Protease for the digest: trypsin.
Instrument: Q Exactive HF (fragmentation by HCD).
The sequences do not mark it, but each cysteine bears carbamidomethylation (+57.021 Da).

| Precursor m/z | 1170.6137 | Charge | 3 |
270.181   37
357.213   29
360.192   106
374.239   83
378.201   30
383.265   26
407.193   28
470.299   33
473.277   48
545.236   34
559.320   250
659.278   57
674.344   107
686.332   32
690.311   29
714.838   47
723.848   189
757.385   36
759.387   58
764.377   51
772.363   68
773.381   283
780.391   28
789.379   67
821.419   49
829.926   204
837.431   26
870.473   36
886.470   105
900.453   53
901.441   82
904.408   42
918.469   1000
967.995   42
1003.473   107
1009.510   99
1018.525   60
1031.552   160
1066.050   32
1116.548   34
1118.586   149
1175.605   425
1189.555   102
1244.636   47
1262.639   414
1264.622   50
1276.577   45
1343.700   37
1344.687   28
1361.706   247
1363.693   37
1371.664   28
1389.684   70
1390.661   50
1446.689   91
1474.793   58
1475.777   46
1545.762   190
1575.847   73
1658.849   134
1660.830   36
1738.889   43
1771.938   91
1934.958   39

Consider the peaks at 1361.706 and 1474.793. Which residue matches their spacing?
A difference of 113.087 is observed; it matches leucine or isoleucine (L/I), residue mass 113.084.

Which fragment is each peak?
[(374.239, "y3"), (559.320, "y5"), (674.344, "y6"), (821.419, "y7"), (918.469, "y8"), (1031.552, "y9"), (1118.586, "y10"), (1175.605, "y11"), (1262.639, "y12"), (1361.706, "y13"), (1474.793, "y14"), (1575.847, "y15"), (1738.889, "y16"), (407.193, "b3"), (690.311, "b6"), (789.379, "b7"), (904.408, "b8"), (1003.473, "b9"), (1189.555, "b10"), (1276.577, "b11"), (1389.684, "b12"), (1446.689, "b13"), (723.848, "b13²⁺"), (1545.762, "b14"), (773.381, "b14²⁺"), (1658.849, "b15"), (829.926, "b15²⁺"), (1771.938, "b16"), (886.470, "b16²⁺"), (967.995, "b17²⁺"), (1018.525, "b18²⁺"), (357.213, "y3-NH3"), (900.453, "y8-H2O"), (901.441, "y8-NH3"), (1244.636, "y12-H2O"), (1343.700, "y13-H2O"), (1344.687, "y13-NH3"), (1371.664, "b12-H2O"), (686.332, "b12-H2O²⁺"), (714.838, "b13-H2O²⁺"), (764.377, "b14-H2O²⁺"), (1009.510, "b18-H2O²⁺"), (1066.050, "b19-H2O²⁺"), (270.181, "internal LGV"), (360.192, "internal LYT-H2O"), (378.201, "internal LYT"), (383.265, "internal LGVI"), (545.236, "internal PFDGQ"), (659.278, "internal PFDGQN")]

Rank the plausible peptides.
{"KYDGPEVDVWSLGVILYTLVSGSLPFDGQNLK": "almost certain"}

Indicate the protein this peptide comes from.
Serine/threonine-protein kinase MARK1 (MARK1, Q9P0L2), residues 232 to 263; it is shared, with other genes numbering 2.